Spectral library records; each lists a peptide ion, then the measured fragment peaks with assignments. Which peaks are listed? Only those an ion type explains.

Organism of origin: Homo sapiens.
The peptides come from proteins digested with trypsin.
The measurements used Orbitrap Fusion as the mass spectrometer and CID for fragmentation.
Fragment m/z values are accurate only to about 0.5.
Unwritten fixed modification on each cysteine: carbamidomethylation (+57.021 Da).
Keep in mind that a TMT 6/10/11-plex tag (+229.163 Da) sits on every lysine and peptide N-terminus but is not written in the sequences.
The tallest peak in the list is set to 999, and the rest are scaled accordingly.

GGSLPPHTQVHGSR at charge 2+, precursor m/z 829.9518
#1 m/z=431.17 | RelativeIntensity=354 | ann=b3
#2 m/z=432.09 | RelativeIntensity=46 | ann=b3 iso1
#3 m/z=456.11 | RelativeIntensity=47 | ann=y4
#4 m/z=516.30 | RelativeIntensity=214 | ann=a4
#5 m/z=526.34 | RelativeIntensity=84 | ann=b4-H2O
#6 m/z=544.31 | RelativeIntensity=271 | ann=b4
#7 m/z=558.13 | RelativeIntensity=112 | ann=y10²⁺
#8 m/z=641.42 | RelativeIntensity=45 | ann=b5
#9 m/z=658.42 | RelativeIntensity=37 | ann=y12²⁺
#10 m/z=784.38 | RelativeIntensity=69 | ann=y7
#11 m/z=820.79 | RelativeIntensity=191 | ann=precursor-H2O²⁺
#12 m/z=959.55 | RelativeIntensity=38 | ann=b8-NH3
#13 m/z=1018.54 | RelativeIntensity=70 | ann=y9
#14 m/z=1019.49 | RelativeIntensity=37 | ann=y9 iso1
#15 m/z=1104.69 | RelativeIntensity=47 | ann=b9
#16 m/z=1115.57 | RelativeIntensity=999 | ann=y10
#17 m/z=1116.41 | RelativeIntensity=138 | ann=y10 iso1
#18 m/z=1203.63 | RelativeIntensity=66 | ann=b10
#19 m/z=1340.78 | RelativeIntensity=55 | ann=b11
Confidence in the match: firm

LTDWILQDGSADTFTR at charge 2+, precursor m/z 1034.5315
#1 m/z=524.28 | RelativeIntensity=217 | ann=y4
#2 m/z=559.41 | RelativeIntensity=456 | ann=b3
#3 m/z=745.40 | RelativeIntensity=180 | ann=b4
#4 m/z=854.38 | RelativeIntensity=796 | ann=y8
#5 m/z=858.55 | RelativeIntensity=437 | ann=b5
#6 m/z=1210.52 | RelativeIntensity=240 | ann=y11
#7 m/z=1214.58 | RelativeIntensity=999 | ann=b8
#8 m/z=1215.48 | RelativeIntensity=179 | ann=b8 iso1
#9 m/z=1509.71 | RelativeIntensity=432 | ann=y13
#10 m/z=1510.67 | RelativeIntensity=255 | ann=y13 iso1
#11 m/z=1544.76 | RelativeIntensity=439 | ann=b12
Confidence in the match: firm

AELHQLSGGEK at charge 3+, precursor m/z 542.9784
#1 m/z=273.24 | RelativeIntensity=27 | ann=a1
#2 m/z=301.20 | RelativeIntensity=82 | ann=b1
#3 m/z=353.79 | RelativeIntensity=30 | ann=y5²⁺
#4 m/z=376.34 | RelativeIntensity=151 | ann=y1
#5 m/z=404.75 | RelativeIntensity=999 | ann=b5²⁺
#6 m/z=430.21 | RelativeIntensity=174 | ann=b2
#7 m/z=461.36 | RelativeIntensity=625 | ann=b6²⁺
#8 m/z=465.35 | RelativeIntensity=144 | ann=y7-H2O²⁺
#9 m/z=474.34 | RelativeIntensity=110 | ann=y7²⁺
#10 m/z=495.92 | RelativeIntensity=246 | ann=b7-H2O²⁺
#11 m/z=504.90 | RelativeIntensity=415 | ann=b7²⁺
#12 m/z=524.46 | RelativeIntensity=157 | ann=b8-H2O²⁺
#13 m/z=533.53 | RelativeIntensity=151 | ann=b8²⁺
#14 m/z=537.17 | RelativeIntensity=599 | ann=precursor-H2O³⁺
#15 m/z=562.28 | RelativeIntensity=172 | ann=y3
#16 m/z=599.45 | RelativeIntensity=209 | ann=y9²⁺
#17 m/z=619.29 | RelativeIntensity=357 | ann=y4
#18 m/z=620.31 | RelativeIntensity=41 | ann=y4 iso1
#19 m/z=626.42 | RelativeIntensity=132 | ann=b10²⁺
#20 m/z=680.37 | RelativeIntensity=279 | ann=b4
#21 m/z=681.47 | RelativeIntensity=46 | ann=b4 iso1
#22 m/z=706.38 | RelativeIntensity=541 | ann=y5
#23 m/z=707.39 | RelativeIntensity=115 | ann=y5 iso1
#24 m/z=819.43 | RelativeIntensity=210 | ann=y6
#25 m/z=820.37 | RelativeIntensity=51 | ann=y6 iso1
#26 m/z=947.50 | RelativeIntensity=29 | ann=y7
Confidence in the match: firm

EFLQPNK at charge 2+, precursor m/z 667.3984
#1 m/z=331.19 | RelativeIntensity=56 | ann=a1
#2 m/z=359.11 | RelativeIntensity=137 | ann=b1
#3 m/z=376.17 | RelativeIntensity=142 | ann=y1
#4 m/z=478.16 | RelativeIntensity=29 | ann=a2
#5 m/z=490.20 | RelativeIntensity=51 | ann=y2
#6 m/z=506.18 | RelativeIntensity=230 | ann=b2
#7 m/z=570.20 | RelativeIntensity=29 | ann=y3-NH3
#8 m/z=587.29 | RelativeIntensity=999 | ann=y3
#9 m/z=591.31 | RelativeIntensity=43 | ann=a3
#10 m/z=619.33 | RelativeIntensity=349 | ann=b3
#11 m/z=620.29 | RelativeIntensity=21 | ann=b3 iso1
#12 m/z=658.52 | RelativeIntensity=299 | ann=precursor-H2O²⁺
#13 m/z=698.28 | RelativeIntensity=134 | ann=y4-NH3
#14 m/z=715.26 | RelativeIntensity=105 | ann=y4
#15 m/z=719.36 | RelativeIntensity=92 | ann=a4
#16 m/z=747.30 | RelativeIntensity=896 | ann=b4
#17 m/z=748.29 | RelativeIntensity=91 | ann=b4 iso1
#18 m/z=828.41 | RelativeIntensity=137 | ann=y5
#19 m/z=829.45 | RelativeIntensity=15 | ann=y5 iso1
#20 m/z=958.36 | RelativeIntensity=67 | ann=b6
#21 m/z=959.41 | RelativeIntensity=22 | ann=b6 iso1
#22 m/z=975.47 | RelativeIntensity=268 | ann=y6
#23 m/z=976.47 | RelativeIntensity=74 | ann=y6 iso1
Confidence in the match: firm

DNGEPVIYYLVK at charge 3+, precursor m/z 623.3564
#1 m/z=376.28 | RelativeIntensity=471 | ann=y1
#2 m/z=475.21 | RelativeIntensity=246 | ann=y2
#3 m/z=476.20 | RelativeIntensity=104 | ann=y2 iso1
#4 m/z=478.03 | RelativeIntensity=194 | ann=b7²⁺
#5 m/z=516.33 | RelativeIntensity=718 | ann=b3
#6 m/z=588.33 | RelativeIntensity=249 | ann=y3
#7 m/z=617.63 | RelativeIntensity=334 | ann=precursor-H2O³⁺
#8 m/z=640.79 | RelativeIntensity=511 | ann=b9²⁺
#9 m/z=697.73 | RelativeIntensity=879 | ann=b10²⁺
#10 m/z=725.31 | RelativeIntensity=278 | ann=b5-NH3
#11 m/z=726.16 | RelativeIntensity=85 | ann=b5-NH3 iso1
#12 m/z=747.36 | RelativeIntensity=999 | ann=b11²⁺
Confidence in the match: firm

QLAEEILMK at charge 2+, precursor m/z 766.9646
#1 m/z=358.13 | RelativeIntensity=709 | ann=b1
#2 m/z=376.28 | RelativeIntensity=903 | ann=y1
#3 m/z=443.26 | RelativeIntensity=215 | ann=a2
#4 m/z=471.27 | RelativeIntensity=602 | ann=b2
#5 m/z=489.22 | RelativeIntensity=196 | ann=y2-H2O
#6 m/z=507.26 | RelativeIntensity=866 | ann=y2
#7 m/z=542.25 | RelativeIntensity=519 | ann=b3
#8 m/z=620.35 | RelativeIntensity=649 | ann=y3
#9 m/z=671.37 | RelativeIntensity=502 | ann=b4
#10 m/z=733.34 | RelativeIntensity=514 | ann=y4
#11 m/z=757.93 | RelativeIntensity=835 | ann=precursor-H2O²⁺
#12 m/z=800.30 | RelativeIntensity=896 | ann=b5
#13 m/z=862.38 | RelativeIntensity=403 | ann=y5
#14 m/z=913.46 | RelativeIntensity=583 | ann=b6
#15 m/z=991.51 | RelativeIntensity=631 | ann=y6
#16 m/z=1026.61 | RelativeIntensity=778 | ann=b7
#17 m/z=1062.56 | RelativeIntensity=999 | ann=y7
#18 m/z=1063.60 | RelativeIntensity=166 | ann=y7 iso1
#19 m/z=1157.53 | RelativeIntensity=662 | ann=b8
#20 m/z=1175.61 | RelativeIntensity=942 | ann=y8
Confidence in the match: good